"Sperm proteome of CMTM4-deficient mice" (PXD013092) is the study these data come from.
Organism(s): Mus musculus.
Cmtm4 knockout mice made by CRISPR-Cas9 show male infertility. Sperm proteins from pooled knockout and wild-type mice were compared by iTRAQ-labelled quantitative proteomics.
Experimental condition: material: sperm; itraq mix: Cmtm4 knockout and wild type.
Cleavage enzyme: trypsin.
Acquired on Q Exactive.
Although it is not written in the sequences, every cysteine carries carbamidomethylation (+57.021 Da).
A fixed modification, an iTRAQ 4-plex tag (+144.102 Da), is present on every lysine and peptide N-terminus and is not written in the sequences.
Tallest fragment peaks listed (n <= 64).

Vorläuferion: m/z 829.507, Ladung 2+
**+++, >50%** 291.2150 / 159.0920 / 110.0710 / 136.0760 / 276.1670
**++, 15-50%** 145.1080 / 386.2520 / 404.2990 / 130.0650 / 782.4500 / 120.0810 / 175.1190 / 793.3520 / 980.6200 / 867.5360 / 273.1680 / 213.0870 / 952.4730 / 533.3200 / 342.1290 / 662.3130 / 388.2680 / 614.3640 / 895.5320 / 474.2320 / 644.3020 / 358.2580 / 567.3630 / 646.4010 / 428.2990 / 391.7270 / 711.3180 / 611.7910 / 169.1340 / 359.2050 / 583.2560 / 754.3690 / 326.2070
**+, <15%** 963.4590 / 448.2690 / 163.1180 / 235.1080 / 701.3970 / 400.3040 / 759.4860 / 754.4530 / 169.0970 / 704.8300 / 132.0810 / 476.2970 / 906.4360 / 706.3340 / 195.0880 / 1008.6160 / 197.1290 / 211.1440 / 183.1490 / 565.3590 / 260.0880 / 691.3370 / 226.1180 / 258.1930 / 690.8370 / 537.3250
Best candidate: GALLDSVVILGGQK
Confidence: 99%
Observed mass: 1656.999 Da; Order taken from the database: G1-A2, L4-D5, G12-Q13
Labelled peaks:
| m/z | ion |
|---|---|
| 291.22 | y1 |
| 145.11 | whole tag |
| 386.25 | b3 |
| 782.45 | b7-18 |
| 273.17 | b2 |
| 533.32 | y4 |
| 614.36 | b5 |
| 358.26 | a3 |
| 646.40 | y5 |
| 701.40 | b6 |
| 759.49 | y6 |
| 476.30 | y3 |